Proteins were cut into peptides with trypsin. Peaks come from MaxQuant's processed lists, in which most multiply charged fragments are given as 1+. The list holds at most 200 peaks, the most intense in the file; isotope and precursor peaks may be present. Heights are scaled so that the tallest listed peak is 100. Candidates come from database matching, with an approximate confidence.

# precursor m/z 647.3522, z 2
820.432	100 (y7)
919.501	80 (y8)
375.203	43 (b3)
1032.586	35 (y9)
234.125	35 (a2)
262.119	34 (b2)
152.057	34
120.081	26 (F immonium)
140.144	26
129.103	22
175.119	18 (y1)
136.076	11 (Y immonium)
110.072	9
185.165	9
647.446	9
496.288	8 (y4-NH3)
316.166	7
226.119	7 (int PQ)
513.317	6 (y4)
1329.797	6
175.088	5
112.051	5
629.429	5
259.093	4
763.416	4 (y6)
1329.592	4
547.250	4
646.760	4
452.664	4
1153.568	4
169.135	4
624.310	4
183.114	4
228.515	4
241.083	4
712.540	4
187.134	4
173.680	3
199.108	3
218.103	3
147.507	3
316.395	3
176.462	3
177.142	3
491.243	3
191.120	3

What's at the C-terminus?
It is arginine (R).

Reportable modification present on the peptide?
No, none to report.

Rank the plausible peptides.
- NFLVGSYPQLR (99%)

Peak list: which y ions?
y1, y4, y6, y7, y8 and y9.